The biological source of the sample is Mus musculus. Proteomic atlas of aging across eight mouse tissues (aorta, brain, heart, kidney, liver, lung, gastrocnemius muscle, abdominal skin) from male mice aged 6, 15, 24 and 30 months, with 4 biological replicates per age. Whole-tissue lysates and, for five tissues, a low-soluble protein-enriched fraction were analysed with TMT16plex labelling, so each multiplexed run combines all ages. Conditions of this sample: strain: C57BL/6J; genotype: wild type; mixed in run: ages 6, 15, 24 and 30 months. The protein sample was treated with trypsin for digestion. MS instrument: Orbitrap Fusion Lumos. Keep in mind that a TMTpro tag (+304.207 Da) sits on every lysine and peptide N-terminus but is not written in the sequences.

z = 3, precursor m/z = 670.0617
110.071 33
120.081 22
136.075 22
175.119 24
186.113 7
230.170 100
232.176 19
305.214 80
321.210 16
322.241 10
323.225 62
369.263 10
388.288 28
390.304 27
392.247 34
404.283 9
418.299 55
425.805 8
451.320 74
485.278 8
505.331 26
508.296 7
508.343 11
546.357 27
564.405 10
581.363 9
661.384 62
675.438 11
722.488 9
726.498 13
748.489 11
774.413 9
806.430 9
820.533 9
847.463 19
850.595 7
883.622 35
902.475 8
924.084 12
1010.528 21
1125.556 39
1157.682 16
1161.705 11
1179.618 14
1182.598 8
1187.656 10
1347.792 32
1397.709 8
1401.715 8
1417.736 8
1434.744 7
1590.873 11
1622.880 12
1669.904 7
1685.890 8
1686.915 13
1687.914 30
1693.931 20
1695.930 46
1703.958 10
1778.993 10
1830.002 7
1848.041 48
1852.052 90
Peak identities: 451.320 is y1 +K; 883.622 is y2 +K; 1161.705 is y4 +YD; 581.363 is y4(2+); 1347.792 is y5 +W; 1590.873 is y7 +QD; 418.299 is b1 +I; 546.357 is b2 +Q; 661.384 is b3 +D; 847.463 is b4 +W; 1010.528 is b5 +Y; 1125.556 is b6 +D; 390.304 is a1; 136.075 is imm(Y); 305.214 is intact tag
Rank 1: IQDWYDKK
Assignment confidence: 99%
Mods: only the fixed ones
Formula: C75[13C]21H149N15[15N]6O24
Calculated monoisotopic mass: 2007.1611 Da
Mass error: +1.1 ppm
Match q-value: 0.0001
Order not fixed by the main ion series: none